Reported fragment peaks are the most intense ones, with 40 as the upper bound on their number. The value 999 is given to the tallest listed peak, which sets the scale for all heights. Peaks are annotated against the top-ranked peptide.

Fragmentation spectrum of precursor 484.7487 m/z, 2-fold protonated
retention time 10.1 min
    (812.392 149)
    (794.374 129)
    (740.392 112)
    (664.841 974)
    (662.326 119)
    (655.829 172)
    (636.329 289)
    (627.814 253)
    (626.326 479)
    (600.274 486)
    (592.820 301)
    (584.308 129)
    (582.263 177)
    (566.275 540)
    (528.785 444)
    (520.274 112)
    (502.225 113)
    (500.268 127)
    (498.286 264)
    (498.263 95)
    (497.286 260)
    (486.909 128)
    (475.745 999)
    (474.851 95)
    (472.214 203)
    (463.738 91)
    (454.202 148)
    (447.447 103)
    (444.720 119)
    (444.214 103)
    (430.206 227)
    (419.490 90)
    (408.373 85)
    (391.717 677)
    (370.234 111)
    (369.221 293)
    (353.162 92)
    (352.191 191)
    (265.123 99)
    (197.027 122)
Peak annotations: {"369.221": "y3 +PPR", "497.286": "y4 +Q", "626.326": "y5 +E", "391.717": "y6^2 +R", "472.214": "b3 +(cam)-ERE", "600.274": "b4 +Q", "794.374": "b6 +PP", "454.202": "b3-18", "582.263": "b4-18", "475.745": "precursor-18^2"}
Proposed peptide: (cam)-EREQPPR (tentative); else E(cam)REQPPR (tentative)
The doubt is over which residue is modified.
Observed mass: 967.483 Da

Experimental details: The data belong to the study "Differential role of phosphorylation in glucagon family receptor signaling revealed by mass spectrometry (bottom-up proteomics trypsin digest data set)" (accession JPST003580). Sample origin: Homo sapiens. Sample details: strain: FreeStyle 293-F; material: cells; treatment: biotinylated GCGR agonist; dose: 1 µM; time: 10 min. Cleavage enzyme: trypsin.